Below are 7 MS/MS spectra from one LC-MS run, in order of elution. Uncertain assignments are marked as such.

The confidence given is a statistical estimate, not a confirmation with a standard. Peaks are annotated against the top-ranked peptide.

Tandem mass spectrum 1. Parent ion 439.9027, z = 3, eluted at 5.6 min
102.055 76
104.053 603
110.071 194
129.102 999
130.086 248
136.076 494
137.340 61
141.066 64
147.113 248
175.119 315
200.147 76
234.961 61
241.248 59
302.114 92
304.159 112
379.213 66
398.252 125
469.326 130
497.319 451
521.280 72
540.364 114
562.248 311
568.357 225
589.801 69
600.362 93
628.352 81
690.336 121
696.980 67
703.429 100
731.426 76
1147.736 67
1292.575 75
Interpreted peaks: y1 +R = 175.12 | y2 +E = 304.16 | y4 +EE = 562.25 | y5 +K = 690.34 | b3 +(cam)-RLA = 398.25 | b4 +V = 497.32 | b5 +M = 628.35 | a4 = 469.33 | a5 = 600.36 | imm E = 102.06 | imm M = 104.05
Likeliest peptide: (cam)-RLAVMKEEER (prob. 60%) / none of these (prob. 40%)
Measured neutral mass: 1316.686 Da

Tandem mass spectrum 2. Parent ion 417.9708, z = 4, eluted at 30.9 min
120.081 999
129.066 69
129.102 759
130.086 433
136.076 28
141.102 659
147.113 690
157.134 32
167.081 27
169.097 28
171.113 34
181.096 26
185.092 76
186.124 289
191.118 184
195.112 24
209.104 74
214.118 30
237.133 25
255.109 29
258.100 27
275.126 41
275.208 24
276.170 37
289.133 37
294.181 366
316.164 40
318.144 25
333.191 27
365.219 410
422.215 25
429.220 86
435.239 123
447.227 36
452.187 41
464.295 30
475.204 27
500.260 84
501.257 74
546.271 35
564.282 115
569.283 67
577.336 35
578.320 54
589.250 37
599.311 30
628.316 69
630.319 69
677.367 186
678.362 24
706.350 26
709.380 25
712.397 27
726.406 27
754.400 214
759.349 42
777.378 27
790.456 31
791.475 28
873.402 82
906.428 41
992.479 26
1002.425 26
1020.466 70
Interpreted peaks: y1 +K = 147.11 | y2 +F = 294.18 | y3 +A = 365.22 | b1 +(cam)-K = 186.12 | b2 +F = 333.19 | b6 = 754.40 | b9++ +HAE = 546.27 | y1-H2O = 129.10 | y1-NH3 = 130.09 | y2-H2O = 276.17 | b2-NH3 = 316.16 | b4-H2O = 500.26 | a6 = 726.41 | internal VA = 171.11 | internal HA = 209.10 | internal NV = 214.12 | internal VH = 237.13 | internal HH = 275.13 | internal GQVH = 422.22 | internal HAEN = 452.19 | internal HHAE = 475.20 | imm F = 120.08
Likeliest peptide: (cam)-KFGQVHHAENVAFK (prob. 70%) / none of these (prob. 30%)
Measured neutral mass: 1667.854 Da

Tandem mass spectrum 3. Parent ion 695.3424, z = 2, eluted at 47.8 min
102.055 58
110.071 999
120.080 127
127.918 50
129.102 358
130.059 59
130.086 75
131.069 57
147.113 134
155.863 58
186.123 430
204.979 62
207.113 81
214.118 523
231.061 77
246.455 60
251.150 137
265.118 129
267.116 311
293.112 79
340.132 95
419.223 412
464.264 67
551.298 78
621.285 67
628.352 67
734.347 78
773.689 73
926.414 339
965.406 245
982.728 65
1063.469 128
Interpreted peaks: y1 +K = 147.11 | y4 +SGQ = 419.22 | y6 +SN(deam) = 621.29 | y9 +SAF = 926.41 | y10 +H = 1063.47 | b2 +NV = 214.12 | b4 +IH = 464.26 | b5 +S = 551.30 | y1-H2O = 129.10 | y1-NH3 = 130.09 | a2 = 186.12 | internal IH = 251.15 | imm H = 110.07 | imm F = 120.08
Likeliest peptide: NVIHSAFSN(deam)SGQK (prob. 95%)
PTMs: deamidation on N9; Theoretical neutral mass: 1388.6684 Da; Measured neutral mass: 1388.670 Da; Stretches of unproven order: N1-V2, A6-F7, S8-N9, S10-Q12

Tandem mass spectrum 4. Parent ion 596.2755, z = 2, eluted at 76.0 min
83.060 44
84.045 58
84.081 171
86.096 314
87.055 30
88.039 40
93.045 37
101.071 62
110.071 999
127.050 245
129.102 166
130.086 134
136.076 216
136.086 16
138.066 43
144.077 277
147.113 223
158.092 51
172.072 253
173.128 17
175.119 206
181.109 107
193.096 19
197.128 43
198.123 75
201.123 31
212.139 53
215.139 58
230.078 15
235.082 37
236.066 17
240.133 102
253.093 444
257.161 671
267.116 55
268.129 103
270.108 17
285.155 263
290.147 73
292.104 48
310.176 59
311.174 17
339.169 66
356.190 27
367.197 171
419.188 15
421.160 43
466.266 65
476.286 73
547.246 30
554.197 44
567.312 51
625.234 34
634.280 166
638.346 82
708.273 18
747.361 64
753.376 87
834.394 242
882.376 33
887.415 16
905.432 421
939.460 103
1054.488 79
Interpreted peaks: y1 +K = 147.11 | y2 +Y = 310.18 | y3 +G = 367.20 | y4 +V = 466.27 | y5 +T = 567.31 | y6 +A = 638.35 | y7 +N(deam) = 753.38 | y8 +W = 939.46 | y9 +D = 1054.49 | b2 +HD = 253.09 | b4 +WN(deam) = 554.20 | b5 +A = 625.23 | b8 +TVG = 882.38 | y1-H2O = 129.10 | y1-NH3 = 130.09 | b2-H2O = 235.08 | b3-H2O = 421.16 | b6-H2O = 708.27 | imm K-NH3 = 84.08 | imm D = 88.04 | imm H = 110.07 | imm Y = 136.08
Likeliest peptide: HDWN(deam)ATVGYK (prob. 99%)
PTMs: deamidation on N4; Theoretical neutral mass: 1190.5356 Da; Measured neutral mass: 1190.536 Da; Stretches of unproven order: none

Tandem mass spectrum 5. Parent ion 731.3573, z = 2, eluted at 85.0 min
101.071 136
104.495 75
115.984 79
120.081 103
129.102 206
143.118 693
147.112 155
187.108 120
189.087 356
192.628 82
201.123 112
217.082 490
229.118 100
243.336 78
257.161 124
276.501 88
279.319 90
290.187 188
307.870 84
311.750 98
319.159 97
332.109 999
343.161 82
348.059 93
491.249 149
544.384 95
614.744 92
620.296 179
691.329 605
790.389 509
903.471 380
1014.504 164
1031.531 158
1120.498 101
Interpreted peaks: y1 +K = 147.11 | y4 +TN(deam)Q = 491.25 | y5 +E = 620.30 | y6 +A = 691.33 | y7 +V = 790.39 | y8 +L = 903.47 | y9 +Q = 1031.53 | b2 +SE = 217.08 | b3 +D = 332.11 | y1-H2O = 129.10 | y2-H2O = 257.16 | y9-NH3 = 1014.50 | a2 = 189.09 | internal DVQ = 343.16 | imm Q = 101.07
Likeliest peptide: SEDVQLVAETN(deam)QK (prob. 85%) / SEDVQLVAETNQ(deam)K (prob. 10%)
Localization is not certain.
PTMs: deamidation on N11; Theoretical neutral mass: 1460.6995 Da; Measured neutral mass: 1460.700 Da; Stretches of unproven order: S1-E2, T10-Q12

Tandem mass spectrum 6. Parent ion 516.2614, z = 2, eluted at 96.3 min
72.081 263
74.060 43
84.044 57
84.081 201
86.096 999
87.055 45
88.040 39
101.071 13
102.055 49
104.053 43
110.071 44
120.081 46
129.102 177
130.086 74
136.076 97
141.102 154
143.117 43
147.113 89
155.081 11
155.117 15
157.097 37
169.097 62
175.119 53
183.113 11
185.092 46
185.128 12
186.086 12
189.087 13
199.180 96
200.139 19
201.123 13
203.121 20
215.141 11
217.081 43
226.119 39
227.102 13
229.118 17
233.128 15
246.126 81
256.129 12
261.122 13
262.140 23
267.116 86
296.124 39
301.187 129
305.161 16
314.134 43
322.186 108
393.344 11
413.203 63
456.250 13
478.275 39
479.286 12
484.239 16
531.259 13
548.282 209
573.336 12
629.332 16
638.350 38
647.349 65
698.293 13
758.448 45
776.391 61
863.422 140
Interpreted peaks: y1 +R = 175.12 | y2 +F = 322.19 | y4 +PE = 548.28 | y5 +V = 647.35 | y6 +E = 776.39 | y7 +S = 863.42 | b2 +AP = 169.10 | b3 +S = 256.13 | b5 +EV = 484.24 | y2-NH3 = 305.16 | y4-NH3 = 531.26 | a2 = 141.10 | internal PSE-H2O = 296.12 | internal PSE = 314.13 | internal PSEV = 413.20 | imm V = 72.08 | imm E-H2O = 84.04 | imm E = 102.06 | imm F = 120.08
Likeliest peptide: APSEVPEFR (prob. 99%)
PTMs: none; Theoretical neutral mass: 1030.5084 Da; Measured neutral mass: 1030.508 Da; Stretches of unproven order: A1-P2, P6-E7

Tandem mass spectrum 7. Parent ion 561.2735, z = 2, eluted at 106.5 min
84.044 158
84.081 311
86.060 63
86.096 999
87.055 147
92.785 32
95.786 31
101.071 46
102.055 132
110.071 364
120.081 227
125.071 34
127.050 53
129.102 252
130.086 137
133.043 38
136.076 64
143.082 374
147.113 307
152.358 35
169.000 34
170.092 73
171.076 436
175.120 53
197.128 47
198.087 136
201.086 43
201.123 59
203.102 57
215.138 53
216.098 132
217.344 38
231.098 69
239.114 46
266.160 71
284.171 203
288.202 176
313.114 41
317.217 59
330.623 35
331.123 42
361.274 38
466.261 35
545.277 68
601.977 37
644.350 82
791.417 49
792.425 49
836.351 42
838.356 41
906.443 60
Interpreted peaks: y1 +K = 147.11 | y2 +H = 284.17 | y5 +FNV = 644.35 | y6 +F = 791.42 | y7 +D = 906.44 | b2 +(cam)-GT = 216.10 | b3 +D = 331.12 | y1-H2O = 129.10 | y1-NH3 = 130.09 | y2-H2O = 266.16 | b2-H2O = 198.09 | b3-H2O = 313.11 | a1 = 87.06 | imm K-NH3 = 84.08 | imm H = 110.07 | imm F = 120.08 | y6 isotope = 792.43
Likeliest peptide: (cam)-GTDFFNVHK (prob. 70%) / none of these (prob. 30%)
Measured neutral mass: 1120.532 Da

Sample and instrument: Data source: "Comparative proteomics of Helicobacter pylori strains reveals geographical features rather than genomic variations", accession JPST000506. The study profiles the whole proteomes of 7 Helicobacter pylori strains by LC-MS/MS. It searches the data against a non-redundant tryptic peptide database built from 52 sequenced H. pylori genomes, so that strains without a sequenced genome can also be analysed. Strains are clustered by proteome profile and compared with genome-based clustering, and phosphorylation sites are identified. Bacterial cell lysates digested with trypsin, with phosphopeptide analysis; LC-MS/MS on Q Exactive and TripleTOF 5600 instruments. The sample: organism: Helicobacter pylori. Proteins were subjected to digestion with trypsin.